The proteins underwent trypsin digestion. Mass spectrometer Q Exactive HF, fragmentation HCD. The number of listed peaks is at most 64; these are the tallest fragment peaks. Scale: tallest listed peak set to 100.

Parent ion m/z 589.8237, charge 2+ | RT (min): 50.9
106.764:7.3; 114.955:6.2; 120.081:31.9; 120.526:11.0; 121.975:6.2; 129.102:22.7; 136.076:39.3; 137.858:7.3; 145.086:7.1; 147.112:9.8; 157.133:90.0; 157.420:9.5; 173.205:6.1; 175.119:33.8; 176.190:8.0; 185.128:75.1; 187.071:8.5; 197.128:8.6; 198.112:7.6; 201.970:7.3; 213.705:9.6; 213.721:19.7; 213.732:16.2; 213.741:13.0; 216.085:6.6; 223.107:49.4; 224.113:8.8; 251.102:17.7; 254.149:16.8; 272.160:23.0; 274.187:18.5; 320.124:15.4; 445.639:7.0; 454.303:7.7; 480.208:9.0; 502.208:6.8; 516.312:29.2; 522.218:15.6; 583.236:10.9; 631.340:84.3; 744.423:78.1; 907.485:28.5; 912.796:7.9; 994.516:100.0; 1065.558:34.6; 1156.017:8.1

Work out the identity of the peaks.
ion	m/z
y7	994.52
a2	157.13
y4	631.34
y5	744.42
b2	185.13
internal SY-CO	223.11
imm. Y	136.08
y8	1065.56
y1	175.12
y3	516.31
y6	907.49
b3	272.16
y2	274.19
internal SY	251.10
b3-H2O	254.15

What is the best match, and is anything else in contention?
LASYLDK(glut)VR
P(correct): 0.90

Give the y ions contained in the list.
y1, y2, y3, y4, y5, y6, y7 and y8.